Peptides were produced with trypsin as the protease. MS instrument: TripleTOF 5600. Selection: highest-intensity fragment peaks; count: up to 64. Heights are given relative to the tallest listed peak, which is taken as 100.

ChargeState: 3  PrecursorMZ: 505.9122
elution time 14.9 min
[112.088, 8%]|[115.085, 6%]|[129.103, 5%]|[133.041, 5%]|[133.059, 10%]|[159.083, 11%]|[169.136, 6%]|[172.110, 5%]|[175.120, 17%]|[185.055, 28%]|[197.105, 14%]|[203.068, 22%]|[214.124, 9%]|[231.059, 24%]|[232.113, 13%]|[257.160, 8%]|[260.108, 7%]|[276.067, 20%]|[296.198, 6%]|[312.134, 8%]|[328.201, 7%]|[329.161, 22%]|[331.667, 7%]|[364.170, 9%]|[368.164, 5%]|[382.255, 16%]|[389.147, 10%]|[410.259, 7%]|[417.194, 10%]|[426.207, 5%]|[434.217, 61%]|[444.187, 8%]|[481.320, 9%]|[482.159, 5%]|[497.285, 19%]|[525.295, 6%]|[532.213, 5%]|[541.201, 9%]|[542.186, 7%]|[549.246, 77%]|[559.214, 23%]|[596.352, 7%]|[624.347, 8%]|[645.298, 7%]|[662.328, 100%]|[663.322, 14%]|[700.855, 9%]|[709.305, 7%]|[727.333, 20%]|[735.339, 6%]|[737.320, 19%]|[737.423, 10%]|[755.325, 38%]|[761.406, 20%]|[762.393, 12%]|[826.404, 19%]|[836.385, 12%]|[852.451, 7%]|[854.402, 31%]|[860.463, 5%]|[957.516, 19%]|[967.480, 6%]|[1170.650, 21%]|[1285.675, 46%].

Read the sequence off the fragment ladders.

The neutral mass calculated from the precursor m/z 505.9122 and charge 3+ is 1514.715 Da.

y ions in order from the C-terminus, measured from water plus a proton (19.018):
y1 175.120: +156.102 = R
y3 434.217: +259.097 = possibly C(+57.02) + V, or M + Q (order not shown)
y4 549.246: +115.029 = D
y5 662.328: +113.082 = L/I
y6 761.406: +99.078 = V
y7 860.463: +99.057 = V
y8 957.516: +97.053 = P
y10 1170.650: +213.134 = possibly G + R (order not shown)
y11 1285.675: +115.025 = D
Last y ion to whole peptide (MH+): 230.05 = a gap consistent with D + D

b ladder as read from the N-terminus, with a proton (1.007) as the base:
b2 231.059: +230.052 = a gap consistent with D + D
b ion 559.214: +328.155 = an open gap
b ion 755.325: +196.111 = possibly P + V (order not shown)
b ion 854.402: +99.077 = V
b ion 967.480: +113.078 = L/I

Result: <230.052>D<213.134>PVVLD<259.097>R, incomplete where a mass is shown. L = Leu or Ile.

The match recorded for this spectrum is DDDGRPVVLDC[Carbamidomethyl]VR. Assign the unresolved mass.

DD accounts for the 230.052 gap (calc. 230.054).
GR accounts for the 213.134 gap (calc. 213.123).
C[Carbamidomethyl]V accounts for the 259.097 gap (calc. 259.099).
Total: 1514.715 Da calculated, 1514.715 Da from the precursor.

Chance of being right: 0.99
Ions assigned: 662.328 y5+, 549.246 y4+, 434.217 y3+, 1285.675 y11+, 755.325 b7+, 854.402 b8+, 231.059 b2+, 559.214 b5+, 203.068 a2+, 1170.650 y10+, 761.406 y6+, 727.333 a7+, 276.067 internal DC[Carbamidomethyl], 826.404 a8+, 957.516 y8+, 737.320 b7-H2O+, 175.120 y1+, 232.113 internal C[Carbamidomethyl]V-CO, 836.385 b8-H2O+, 417.194 y3-NH3+, 389.147 internal LDC[Carbamidomethyl], 700.855 y12++, 541.201 b5-H2O+, 444.187 internal DDGR, 112.088 R-NH3 immonium, 257.160 y2-NH3+, 331.667 y5++, 260.108 internal C[Carbamidomethyl]V, 645.298 y5-NH3+, 542.186 b5-NH3+, 967.480 b9+, 296.198 internal PVV, 532.213 y4-NH3+, 426.207 internal DGRP, 860.463 y7+